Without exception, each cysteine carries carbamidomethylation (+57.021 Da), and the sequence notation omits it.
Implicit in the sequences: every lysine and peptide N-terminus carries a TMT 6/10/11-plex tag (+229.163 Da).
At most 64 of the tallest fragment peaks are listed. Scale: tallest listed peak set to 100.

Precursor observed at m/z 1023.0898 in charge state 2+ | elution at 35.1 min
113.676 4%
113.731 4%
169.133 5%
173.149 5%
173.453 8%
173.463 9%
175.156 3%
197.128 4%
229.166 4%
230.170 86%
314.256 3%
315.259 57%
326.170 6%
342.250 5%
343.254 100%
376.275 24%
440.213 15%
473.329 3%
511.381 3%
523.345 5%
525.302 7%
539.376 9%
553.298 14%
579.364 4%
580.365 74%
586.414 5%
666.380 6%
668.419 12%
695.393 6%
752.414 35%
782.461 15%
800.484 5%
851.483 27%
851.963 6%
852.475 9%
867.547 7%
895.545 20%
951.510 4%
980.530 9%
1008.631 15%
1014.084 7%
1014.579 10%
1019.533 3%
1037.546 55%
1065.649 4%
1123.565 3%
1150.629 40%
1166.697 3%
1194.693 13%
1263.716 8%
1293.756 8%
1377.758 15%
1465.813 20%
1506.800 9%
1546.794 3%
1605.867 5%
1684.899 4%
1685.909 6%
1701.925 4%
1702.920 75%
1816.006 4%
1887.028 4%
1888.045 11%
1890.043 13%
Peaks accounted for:
y1: 376.275
y2: 523.345
y3: 580.365
y4: 695.393
y5: 752.414
y6: 851.483
y7: 980.530
y8: 1037.546
y9: 1150.629
y10: 1263.716
y11: 1377.758
y12: 1506.800
y13: 1605.867
y14: 1702.920
y14^2+: 851.963
b1: 343.254
b3: 539.376
b4: 668.419
b5: 782.461
b6: 895.545
b7: 1008.631
b8: 1065.649
b9: 1194.693
b10: 1293.756
b12: 1465.813
y8-H2O: 1019.533
y14-H2O: 1684.899
y14-NH3: 1685.909
a1: 315.259
a3: 511.381
a6: 867.547
a9: 1166.697
p-H2O^2+: 1014.084
p-NH3^2+: 1014.579
internal PV-CO: 169.133
internal PV: 197.128
internal PVE: 326.170
internal PVEN: 440.213
internal PVENI: 553.298
internal PVENIL: 666.380
whole tag: 230.170
Suggested sequence: IPVENILGEVGDGFK
Confidence: 0.99
Elemental formula: C88[13C]8H155N19[15N]2O27
Calculated monoisotopic mass: 2044.1610 Da
Share of listed intensity explained: 87%
Cleavages seen: 14 of 14
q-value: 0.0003
Measured neutral mass: 2044.165 Da

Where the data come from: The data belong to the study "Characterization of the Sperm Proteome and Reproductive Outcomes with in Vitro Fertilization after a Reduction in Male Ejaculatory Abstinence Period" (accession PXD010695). The biological material was derived from Homo sapiens. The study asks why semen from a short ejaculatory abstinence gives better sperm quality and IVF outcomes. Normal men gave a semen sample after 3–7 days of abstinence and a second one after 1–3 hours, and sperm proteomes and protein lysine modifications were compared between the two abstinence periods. Experimental condition: material: sperm from semen; clinical group: normal. Proteins were proteolysed with trypsin. Fragmentation was carried out by HCD, with Orbitrap Fusion as the instrument.